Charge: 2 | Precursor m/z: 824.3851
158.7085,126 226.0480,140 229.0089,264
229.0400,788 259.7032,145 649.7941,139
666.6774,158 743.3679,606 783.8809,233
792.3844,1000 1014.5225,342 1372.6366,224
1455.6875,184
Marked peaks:
* 792.38 = precursor-CH4SO++
* 743.37 = y6
* 1014.52 = y9
* 1372.64 = y12
Possible identities:
  KM[+15.9949]NEDGLTPEQRVD, uncertain

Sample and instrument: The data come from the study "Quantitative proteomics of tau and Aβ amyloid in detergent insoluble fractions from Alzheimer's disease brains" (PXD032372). In terms of species, the sample is from Homo sapiens. Recorded for this sample: material: frontal cortex; clinical group: Alzheimer's disease. Peptides were generated by digestion with Lys-N. The peptide ions were fragmented by HCD; the mass spectrometer was Orbitrap Eclipse.